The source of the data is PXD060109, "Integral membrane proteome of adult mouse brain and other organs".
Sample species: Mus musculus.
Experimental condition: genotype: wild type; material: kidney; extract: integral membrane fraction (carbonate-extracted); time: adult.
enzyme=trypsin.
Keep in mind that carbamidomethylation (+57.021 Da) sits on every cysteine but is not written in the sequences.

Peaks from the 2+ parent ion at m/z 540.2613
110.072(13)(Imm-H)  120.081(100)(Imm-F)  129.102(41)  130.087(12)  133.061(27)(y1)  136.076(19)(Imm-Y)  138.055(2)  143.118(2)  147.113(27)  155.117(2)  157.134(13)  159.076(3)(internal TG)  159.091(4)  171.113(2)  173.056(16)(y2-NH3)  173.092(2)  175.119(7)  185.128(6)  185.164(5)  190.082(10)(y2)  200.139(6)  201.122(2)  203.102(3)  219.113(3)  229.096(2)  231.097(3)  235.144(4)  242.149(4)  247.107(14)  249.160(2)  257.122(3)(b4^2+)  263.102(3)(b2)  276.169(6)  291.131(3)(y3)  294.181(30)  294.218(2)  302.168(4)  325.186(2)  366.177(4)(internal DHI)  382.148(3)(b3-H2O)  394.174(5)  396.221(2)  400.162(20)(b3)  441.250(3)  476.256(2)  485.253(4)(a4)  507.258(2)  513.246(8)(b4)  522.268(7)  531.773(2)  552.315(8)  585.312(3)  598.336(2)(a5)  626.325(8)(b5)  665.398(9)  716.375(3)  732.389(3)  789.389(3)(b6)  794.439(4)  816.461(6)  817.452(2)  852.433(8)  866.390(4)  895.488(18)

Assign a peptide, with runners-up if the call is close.
1) FDHILYTGN (very strong)

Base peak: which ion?
At m/z 120.081 the ion is Imm-F, which denotes the immonium ion of phenylalanine.

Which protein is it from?
Aldehyde dehydrogenase family 3 member A2 (Aldh3a2, P47740), residues 178 to 186; number of other genes with the same peptide: 2.

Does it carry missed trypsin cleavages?
Missed cleavages: none.

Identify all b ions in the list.
b2, b3, b4, b5 and b6.